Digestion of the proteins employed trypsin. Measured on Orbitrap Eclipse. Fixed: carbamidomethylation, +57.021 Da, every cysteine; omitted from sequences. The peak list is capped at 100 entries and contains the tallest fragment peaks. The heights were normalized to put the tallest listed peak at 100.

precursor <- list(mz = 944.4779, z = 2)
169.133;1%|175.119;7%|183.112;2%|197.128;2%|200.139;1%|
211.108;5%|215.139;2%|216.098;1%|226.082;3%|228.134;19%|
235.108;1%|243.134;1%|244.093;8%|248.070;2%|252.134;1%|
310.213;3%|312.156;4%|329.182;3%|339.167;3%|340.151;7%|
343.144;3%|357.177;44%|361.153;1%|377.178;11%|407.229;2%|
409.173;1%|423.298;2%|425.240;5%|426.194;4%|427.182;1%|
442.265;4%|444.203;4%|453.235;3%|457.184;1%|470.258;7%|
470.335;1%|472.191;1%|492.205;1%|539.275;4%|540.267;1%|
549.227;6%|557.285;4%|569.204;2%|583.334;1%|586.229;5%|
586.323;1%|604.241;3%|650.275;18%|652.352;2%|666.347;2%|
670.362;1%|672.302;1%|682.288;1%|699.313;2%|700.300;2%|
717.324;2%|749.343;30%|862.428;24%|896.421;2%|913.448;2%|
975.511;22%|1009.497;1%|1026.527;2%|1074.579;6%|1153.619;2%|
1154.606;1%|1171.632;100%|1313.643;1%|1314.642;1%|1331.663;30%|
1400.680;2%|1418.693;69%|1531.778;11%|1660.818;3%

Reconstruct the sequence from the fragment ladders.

The precursor sits at m/z 944.4779 with charge 2+, so the neutral mass is 1886.941 Da.

The y ladder begins at 19.018 (water plus a proton) and is read from the C-terminus:
y1 175.119: +156.101 = R
y3 377.178: +202.059 = a gap that fits A + M, or D + S (order open)
y4 492.205: +115.027 = D
y5 549.227: +57.022 = G
y6 650.275: +101.048 = T
y7 749.343: +99.068 = V
y8 862.428: +113.085 = L/I
y9 975.511: +113.083 = L/I
y10 1074.579: +99.068 = V
y11 1171.632: +97.053 = P
y12 1331.663: +160.031 = C(+57.02)
y13 1418.693: +87.030 = S
y14 1531.778: +113.085 = L/I
y15 1660.818: +129.040 = E
MH+ - last y ion: 227.13 = a gap that fits A + R, or L/I + N, or Q + V (order open)

From a start of one proton (1.007), the b ions read from the N-terminal end:
b2 228.134: +227.127 = a gap that fits A + R, or L/I + N, or Q + V (order open)
b3 357.177: +129.043 = E
b4 470.258: +113.081 = L/I
b6 717.324: +247.066 = a gap that fits C(+57.02) + S (order open)
b8 913.448: +196.124 = a gap that fits P + V (order open)
b9 1026.527: +113.079 = L/I

The steps fix <227.127>ELSCPVLLVTGD<202.059>R, where a mass stands for residues that they leave open. L is written for L/I.

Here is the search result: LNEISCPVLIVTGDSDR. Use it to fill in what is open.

Gap 227.127 -> LN (227.127)
Gap 202.059 -> SD (202.059)
Total: 1886.941 Da calculated, 1886.941 Da from the precursor.

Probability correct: 0.98
Assignments: 175.119 [y1]; 377.178 [y3]; 492.205 [y4]; 549.227 [y5]; 650.275 [y6]; 749.343 [y7]; 862.428 [y8]; 975.511 [y9]; 1074.579 [y10]; 1171.632 [y11]; 586.323 [y11++]; 1331.663 [y12]; 1418.693 [y13]; 1531.778 [y14]; 1660.818 [y15]; 228.134 [b2]; 357.177 [b3]; 470.258 [b4]; 717.324 [b6]; 913.448 [b8]; 1026.527 [b9]; 1153.619 [y11-H2O]; 1154.606 [y11-NH3]; 1313.643 [y12-H2O]; 1314.642 [y12-NH3]; 1400.680 [y13-H2O]; 211.108 [b2-NH3]; 339.167 [b3-H2O]; 340.151 [b3-NH3]; 453.235 [b4-NH3]; 540.267 [b5-NH3]; 699.313 [b6-H2O]; 700.300 [b6-NH3]; 896.421 [b8-NH3]; 1009.497 [b9-NH3]; 200.139 [a2]; 329.182 [a3]; 442.265 [a4]; 169.133 [PV-CO internal]; 197.128 [PV internal]; 215.139 [EI-CO internal]; 216.098 [NE-CO internal]; 226.082 [NE-H2O internal]; 243.134 [EI internal]; 244.093 [NE internal]; 248.070 [SC internal]; 310.213 [PVL internal]; 343.144 [ISC-H2O internal]; 361.153 [ISC internal]; 423.298 [PVLI internal]